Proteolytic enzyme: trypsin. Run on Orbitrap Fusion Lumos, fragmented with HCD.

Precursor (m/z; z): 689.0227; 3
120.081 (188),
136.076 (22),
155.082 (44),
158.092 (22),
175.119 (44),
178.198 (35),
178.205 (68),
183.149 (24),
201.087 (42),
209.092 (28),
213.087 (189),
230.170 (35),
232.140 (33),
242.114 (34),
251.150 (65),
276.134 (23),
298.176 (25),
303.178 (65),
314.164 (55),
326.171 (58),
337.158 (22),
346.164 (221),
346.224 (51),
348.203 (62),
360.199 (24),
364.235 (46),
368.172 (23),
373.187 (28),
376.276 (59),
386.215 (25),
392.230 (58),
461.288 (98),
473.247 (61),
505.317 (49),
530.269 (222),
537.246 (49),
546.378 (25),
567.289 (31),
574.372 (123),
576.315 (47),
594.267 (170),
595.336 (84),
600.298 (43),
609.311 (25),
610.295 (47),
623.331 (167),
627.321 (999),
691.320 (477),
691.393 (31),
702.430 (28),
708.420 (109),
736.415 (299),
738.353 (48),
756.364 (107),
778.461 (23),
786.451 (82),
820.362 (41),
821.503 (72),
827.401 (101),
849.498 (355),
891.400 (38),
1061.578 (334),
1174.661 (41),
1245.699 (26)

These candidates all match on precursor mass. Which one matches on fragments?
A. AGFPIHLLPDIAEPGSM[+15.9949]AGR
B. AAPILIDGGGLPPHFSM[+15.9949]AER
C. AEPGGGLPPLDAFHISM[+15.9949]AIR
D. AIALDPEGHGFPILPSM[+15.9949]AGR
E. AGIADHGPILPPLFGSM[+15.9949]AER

A, i.e. AGFPIHLLPDIAEPGSM[+15.9949]AGR. Matched b and y ion counts: 17 for A, 1 for B, 2 for C, 4 for D and 1 for E.

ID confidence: high
Fragment assignments:
m/z 627.321: y7-64
m/z 691.320: y7
m/z 849.498: b8
m/z 1061.578: b10
m/z 736.415: b7
m/z 530.269: y6-64
m/z 346.164: y7^2
m/z 213.087: int PD
m/z 120.081: F immonium
m/z 594.267: y6
m/z 623.331: b6
m/z 574.372: int PIHLL
m/z 708.420: a7
m/z 756.364: y8-64
m/z 827.401: y9-64
m/z 461.288: int PIHL
m/z 595.336: a6
m/z 821.503: a8
m/z 303.178: y3
m/z 251.150: int IH
m/z 348.203: int PIH
m/z 473.247: y5-64
m/z 326.171: int LPD
m/z 314.164: y7-64^2
m/z 537.246: y5
m/z 364.235: int IHL
m/z 155.082: int PG
m/z 175.119: y1
m/z 201.087: int AE
m/z 1174.661: b11
m/z 820.362: y8
m/z 891.400: y9
m/z 242.114: int PGS
m/z 232.140: y2
m/z 373.187: b4
m/z 1245.699: b12
m/z 386.215: y4-64
m/z 276.134: b3
m/z 337.158: y7-18^2
m/z 158.092: y1-17